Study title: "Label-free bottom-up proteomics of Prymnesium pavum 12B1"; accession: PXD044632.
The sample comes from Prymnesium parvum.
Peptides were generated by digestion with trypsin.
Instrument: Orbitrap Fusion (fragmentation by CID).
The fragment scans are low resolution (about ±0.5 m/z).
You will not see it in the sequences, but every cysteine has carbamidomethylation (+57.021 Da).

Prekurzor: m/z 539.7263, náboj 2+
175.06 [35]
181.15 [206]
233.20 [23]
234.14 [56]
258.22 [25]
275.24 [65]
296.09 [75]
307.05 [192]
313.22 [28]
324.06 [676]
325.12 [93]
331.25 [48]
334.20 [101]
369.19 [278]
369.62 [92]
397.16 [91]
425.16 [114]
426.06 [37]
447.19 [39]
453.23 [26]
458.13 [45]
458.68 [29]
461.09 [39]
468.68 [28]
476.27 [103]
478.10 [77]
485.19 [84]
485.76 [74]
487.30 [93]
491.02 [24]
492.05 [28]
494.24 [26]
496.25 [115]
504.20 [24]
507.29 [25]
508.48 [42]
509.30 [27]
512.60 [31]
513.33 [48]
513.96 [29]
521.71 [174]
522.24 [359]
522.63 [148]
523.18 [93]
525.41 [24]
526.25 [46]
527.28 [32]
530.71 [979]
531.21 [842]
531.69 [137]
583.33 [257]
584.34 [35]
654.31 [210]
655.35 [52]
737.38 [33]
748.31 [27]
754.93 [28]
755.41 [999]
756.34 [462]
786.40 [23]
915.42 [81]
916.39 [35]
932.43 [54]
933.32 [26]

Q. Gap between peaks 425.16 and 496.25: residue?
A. Gap 71.09: alanine (A), residue mass 71.04.

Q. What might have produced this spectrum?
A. YCTAGEYSK, confident, 99%

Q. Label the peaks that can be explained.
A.
m/z 234.14: y(2)
m/z 296.09: a(2)
m/z 324.06: b(2)
m/z 369.19: y(7)-18^2
m/z 397.16: a(3) or y(3)
m/z 425.16: b(3)
m/z 426.06: b(3) iso1
m/z 478.10: b(4)-18
m/z 496.25: b(4)
m/z 526.25: y(4)
m/z 530.71: parent-18^2
m/z 583.33: y(5)
m/z 584.34: y(5) iso1
m/z 654.31: y(6)
m/z 655.35: y(6) iso1
m/z 737.38: y(7)-18
m/z 755.41: y(7)
m/z 756.34: y(7) iso1
m/z 915.42: y(8)
m/z 916.39: y(8) iso1
m/z 932.43: b(8)
m/z 933.32: b(8) iso1